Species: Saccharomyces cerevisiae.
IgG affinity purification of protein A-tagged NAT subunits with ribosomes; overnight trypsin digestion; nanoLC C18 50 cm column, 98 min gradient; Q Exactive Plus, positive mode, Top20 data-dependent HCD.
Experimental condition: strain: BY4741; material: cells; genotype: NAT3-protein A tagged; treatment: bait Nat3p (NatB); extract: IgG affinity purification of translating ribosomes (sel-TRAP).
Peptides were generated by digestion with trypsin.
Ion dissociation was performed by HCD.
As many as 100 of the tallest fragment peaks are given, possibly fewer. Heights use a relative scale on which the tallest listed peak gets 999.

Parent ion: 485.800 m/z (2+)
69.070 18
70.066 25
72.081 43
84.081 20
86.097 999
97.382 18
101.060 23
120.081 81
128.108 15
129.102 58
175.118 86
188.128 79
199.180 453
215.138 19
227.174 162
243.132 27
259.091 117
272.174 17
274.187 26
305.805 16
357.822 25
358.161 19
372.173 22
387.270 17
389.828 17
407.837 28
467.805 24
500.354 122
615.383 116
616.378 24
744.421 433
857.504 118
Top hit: ILEDLLVR (prob. 0.99)
Chemical formula: C44H79N11O13 | Monoisotopic mass: 969.5859 Da | Intensity explained: 81% | Cleavages seen: 7 of 7 | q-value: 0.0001 | From protein: m7GpppN-mRNA hydrolase (DCP2, P53550) | Protein's organism: Saccharomyces cerevisiae | Residues the ladder does not order: none
Ions assigned: immonium L/I = 86.097, a(2) = 199.180, y(6) = 744.421, b(2) = 227.174, y(4) = 500.354, y(7) = 857.504, y(5) = 615.383, y(1) = 175.118, immonium V = 72.081, int(LE) = 243.132, y(2) = 274.187, int(LE-CO) = 215.138, int(LED) = 358.161, y(3) = 387.270